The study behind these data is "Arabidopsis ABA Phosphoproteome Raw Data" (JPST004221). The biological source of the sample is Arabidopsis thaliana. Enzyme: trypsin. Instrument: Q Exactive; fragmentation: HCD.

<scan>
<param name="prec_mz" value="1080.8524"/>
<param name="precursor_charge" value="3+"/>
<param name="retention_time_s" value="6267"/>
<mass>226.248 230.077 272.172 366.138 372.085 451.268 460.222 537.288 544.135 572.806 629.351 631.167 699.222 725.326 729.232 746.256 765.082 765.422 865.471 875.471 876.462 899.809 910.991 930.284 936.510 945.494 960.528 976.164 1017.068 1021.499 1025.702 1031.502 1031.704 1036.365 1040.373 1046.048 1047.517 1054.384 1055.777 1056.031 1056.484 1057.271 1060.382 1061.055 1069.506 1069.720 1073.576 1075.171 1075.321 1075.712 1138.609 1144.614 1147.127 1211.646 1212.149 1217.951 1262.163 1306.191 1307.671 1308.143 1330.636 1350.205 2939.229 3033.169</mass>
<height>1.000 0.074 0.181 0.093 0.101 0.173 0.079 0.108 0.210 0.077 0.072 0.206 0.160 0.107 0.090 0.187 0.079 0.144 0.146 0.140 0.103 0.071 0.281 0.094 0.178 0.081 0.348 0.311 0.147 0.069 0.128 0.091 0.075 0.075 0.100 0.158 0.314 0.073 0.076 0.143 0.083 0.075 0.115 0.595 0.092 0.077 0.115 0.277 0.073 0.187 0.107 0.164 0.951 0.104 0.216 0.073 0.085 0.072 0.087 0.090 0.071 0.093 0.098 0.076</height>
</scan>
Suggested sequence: C(triox)YGGDSSTEPYIVAHNQLLAHATVVDLYR
Reliability: 85%
PTMs: trioxidation on C1
Formula: C141H214N38O48S
Error: +4.9 ppm
Intensity explained: 45%
Bonds covered: 17 of 28
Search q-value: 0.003
Precursor neutral mass: 3239.535 Da
Order not fixed by the main ion series: C1-Y2, G4-D5, P10-Y11, H15-L18, T23-D26, L27-R29
Peak annotations:
230.077  internal-GGD
372.085  b3
451.268  y3
537.288  y9++
544.135  b5
572.806  y10++
629.351  y11++
631.167  b6
865.471  y7
875.471  y15++
910.991  y16++
930.284  b9-H2O
936.510  y8
960.528  y17++
976.164  y27+++
1017.068  y18++
1073.576  y9
1075.171  prec-NH3+++
1138.609  y20-NH3++
1144.614  y10
1147.127  y20++
1211.646  y21++
1212.149  y21++ isotope
1262.163  y22++